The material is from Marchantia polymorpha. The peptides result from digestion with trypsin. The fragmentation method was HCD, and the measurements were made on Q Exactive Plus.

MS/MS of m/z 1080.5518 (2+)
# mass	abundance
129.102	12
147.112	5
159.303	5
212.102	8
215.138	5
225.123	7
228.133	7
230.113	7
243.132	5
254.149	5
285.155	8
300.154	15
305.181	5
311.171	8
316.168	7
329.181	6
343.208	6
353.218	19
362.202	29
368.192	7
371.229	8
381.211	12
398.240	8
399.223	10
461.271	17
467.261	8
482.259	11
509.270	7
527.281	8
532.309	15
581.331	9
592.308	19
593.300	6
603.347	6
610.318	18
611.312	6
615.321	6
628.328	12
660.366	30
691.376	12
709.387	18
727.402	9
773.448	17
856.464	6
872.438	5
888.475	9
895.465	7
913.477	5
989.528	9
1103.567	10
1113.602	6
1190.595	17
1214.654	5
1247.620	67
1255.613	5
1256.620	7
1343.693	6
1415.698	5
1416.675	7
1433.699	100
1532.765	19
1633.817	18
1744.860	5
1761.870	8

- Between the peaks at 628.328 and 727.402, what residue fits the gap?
  The step is 99.074; valine (V) has residue mass 99.068 and matches it.

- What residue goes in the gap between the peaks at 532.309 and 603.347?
  Between the peaks lies a gap of 71.038, matching alanine (A), for which the residue mass is 71.037.

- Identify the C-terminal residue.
  K (lysine).

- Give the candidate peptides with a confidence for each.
  ELGVQTVWGSNTDIGAAVGSAK 0.99

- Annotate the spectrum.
  147.112: y1
305.181: y3
362.202: y4
461.271: y5
532.309: y6
603.347: y7
660.366: y8
773.448: y9
888.475: y10
989.528: y11
1103.567: y12
1190.595: y13
1247.620: y14
1433.699: y15
1532.765: y16
1633.817: y17
1761.870: y18
243.132: b2
300.154: b3
399.223: b4
527.281: b5
628.328: b6
727.402: b7
913.477: b8
129.102: y1-H2O
1415.698: y15-H2O
1416.675: y15-NH3
1744.860: y18-NH3
872.438: y18-H2O^2
225.123: b2-H2O
381.211: b4-H2O
509.270: b5-H2O
610.318: b6-H2O
709.387: b7-H2O
895.465: b8-H2O
215.138: a2
371.229: a4
212.102: internal-QT-H2O
228.133: internal-VQ
230.113: internal-QT
285.155: internal-GVQ
311.171: internal-VQT-H2O
329.181: internal-VQT
398.240: internal-LGVQ

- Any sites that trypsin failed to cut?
  Zero.

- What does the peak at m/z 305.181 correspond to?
  The annotation at m/z 305.181 is y3, which stands for the last 3 residues (SAK), charge 1+.

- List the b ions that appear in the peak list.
  b2, b3, b4, b5, b6, b7 and b8.